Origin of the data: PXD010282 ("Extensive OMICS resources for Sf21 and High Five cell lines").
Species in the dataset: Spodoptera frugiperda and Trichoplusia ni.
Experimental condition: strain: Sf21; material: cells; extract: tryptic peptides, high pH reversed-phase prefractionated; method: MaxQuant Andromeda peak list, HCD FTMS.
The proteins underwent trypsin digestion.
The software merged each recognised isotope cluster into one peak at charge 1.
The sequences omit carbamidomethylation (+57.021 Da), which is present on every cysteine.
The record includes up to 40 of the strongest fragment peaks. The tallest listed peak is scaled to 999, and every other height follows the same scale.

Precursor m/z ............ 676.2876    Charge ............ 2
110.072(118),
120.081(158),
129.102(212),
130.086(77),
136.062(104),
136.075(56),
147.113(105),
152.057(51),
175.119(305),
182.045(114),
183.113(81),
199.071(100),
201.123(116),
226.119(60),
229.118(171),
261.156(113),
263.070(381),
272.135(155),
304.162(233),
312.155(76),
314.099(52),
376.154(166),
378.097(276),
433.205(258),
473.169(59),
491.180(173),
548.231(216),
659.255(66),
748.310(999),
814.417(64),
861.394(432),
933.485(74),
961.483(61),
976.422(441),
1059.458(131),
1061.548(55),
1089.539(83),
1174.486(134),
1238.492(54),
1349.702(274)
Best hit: LDM[+15.9949]DLAEDEER
Probability correct: 0.99
Molecular formula: C53H86N14O25S; Calculated monoisotopic mass: 1350.5609 Da; Precursor mass error: -0.2 ppm; Intensity explained: 67%; Cleavages seen: 9 of 10; Measured neutral mass: 1350.561 Da; Order not shown by the fragments: A6-E7
Fragment annotation: 748.310 y6; 976.422 y8; 861.394 y7; 263.070 int DM[+15.9949]; 175.119 y1; 378.097 int DM[+15.9949]D; 433.205 y3; 304.162 y2; 548.231 y4; 491.180 b4; 229.118 b2; 376.154 b3; 1174.486 y10-CH4SO; 1059.458 y9-CH4SO; 201.123 a2; 312.155 b3-CH4SO; 473.169 b4-H2O; 1238.492 y10